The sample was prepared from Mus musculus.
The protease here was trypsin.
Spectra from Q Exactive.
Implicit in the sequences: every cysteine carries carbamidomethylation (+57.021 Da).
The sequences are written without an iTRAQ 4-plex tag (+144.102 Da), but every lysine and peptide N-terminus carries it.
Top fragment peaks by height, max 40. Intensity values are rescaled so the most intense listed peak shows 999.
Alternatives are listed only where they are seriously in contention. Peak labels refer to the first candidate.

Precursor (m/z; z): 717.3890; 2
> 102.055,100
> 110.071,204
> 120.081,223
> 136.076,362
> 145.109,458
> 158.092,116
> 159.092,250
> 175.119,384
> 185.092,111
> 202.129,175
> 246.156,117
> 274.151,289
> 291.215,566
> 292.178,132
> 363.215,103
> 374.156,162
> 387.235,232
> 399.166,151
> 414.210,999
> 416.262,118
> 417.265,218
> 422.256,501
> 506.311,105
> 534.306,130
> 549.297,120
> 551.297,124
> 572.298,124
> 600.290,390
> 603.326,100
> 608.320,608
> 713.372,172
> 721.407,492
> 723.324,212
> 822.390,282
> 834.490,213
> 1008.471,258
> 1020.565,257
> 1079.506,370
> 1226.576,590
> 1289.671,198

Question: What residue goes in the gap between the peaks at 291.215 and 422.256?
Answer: Between the peaks lies a gap of 131.041, matching methionine (M), for which the residue mass is 131.040.

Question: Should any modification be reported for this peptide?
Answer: Nope.

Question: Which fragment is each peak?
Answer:
291.215 → y(1)
422.256 → y(2)
551.297 → y(3)
608.320 → y(4)
721.407 → y(5)
834.490 → y(6)
1020.565 → y(7)
202.129 → b(1)
414.210 → b(3)
600.290 → b(4)
713.372 → b(5)
572.298 → a(4)
399.166 → int. PDW
102.055 → imm(E)
159.092 → imm(W)
145.109 → cleaved tag

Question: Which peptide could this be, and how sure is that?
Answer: GPDWILGEMK
How sure: high, 99%